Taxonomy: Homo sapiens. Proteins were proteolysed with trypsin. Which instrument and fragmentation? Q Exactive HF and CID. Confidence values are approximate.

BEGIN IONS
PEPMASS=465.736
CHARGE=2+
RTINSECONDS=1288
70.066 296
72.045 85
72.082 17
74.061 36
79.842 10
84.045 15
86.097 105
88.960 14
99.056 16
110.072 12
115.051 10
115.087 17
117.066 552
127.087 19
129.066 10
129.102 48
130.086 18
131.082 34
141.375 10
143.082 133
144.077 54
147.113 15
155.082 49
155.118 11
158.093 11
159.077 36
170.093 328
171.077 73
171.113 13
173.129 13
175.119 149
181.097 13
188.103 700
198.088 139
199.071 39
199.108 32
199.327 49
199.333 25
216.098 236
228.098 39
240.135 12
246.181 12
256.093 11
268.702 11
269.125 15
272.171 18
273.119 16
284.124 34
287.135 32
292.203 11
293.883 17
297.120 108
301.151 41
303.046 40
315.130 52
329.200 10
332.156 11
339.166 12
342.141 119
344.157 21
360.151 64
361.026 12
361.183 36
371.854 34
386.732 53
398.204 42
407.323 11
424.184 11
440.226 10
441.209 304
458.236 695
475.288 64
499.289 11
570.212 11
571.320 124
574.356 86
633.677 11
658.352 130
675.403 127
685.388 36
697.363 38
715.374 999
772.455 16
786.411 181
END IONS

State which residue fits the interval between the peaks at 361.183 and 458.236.
The residue mass of proline (P) is 97.053, which matches the gap of 97.053.

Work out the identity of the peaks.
[(175.119, "y1+"), (361.183, "y3+"), (458.236, "y4+"), (571.320, "y5+"), (658.352, "y6+"), (715.374, "y7+"), (786.411, "y8+"), (216.098, "b2+"), (273.119, "b3+"), (360.151, "b4+"), (158.093, "y1-NH3+"), (287.135, "y2-NH3+"), (344.157, "y3-NH3+"), (440.226, "y4-H2O+"), (441.209, "y4-NH3+"), (697.363, "y7-H2O+"), (198.088, "b2-H2O+"), (342.141, "b4-H2O+"), (117.066, "a1+"), (188.103, "a2+"), (332.156, "a4+"), (127.087, "int. PG-CO"), (129.066, "int. AG"), (155.082, "int. PG"), (284.124, "int. PGE"), (70.066, "imm. P"), (84.045, "imm. E-H2O"), (86.097, "imm. L/I")]

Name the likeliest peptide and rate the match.
[+57.0215]-SAGSIPGER (0.85)

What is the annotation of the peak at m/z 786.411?
The annotation at m/z 786.411 is y8+, which stands for the last 8 residues (AGSIPGER), charge 1+.

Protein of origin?
Transcription factor p65 (RELA, Q04206), residues 42 to 50.

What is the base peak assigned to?
Peak m/z 715.374 -> y7+: the last 7 residues (GSIPGER), charge 1+.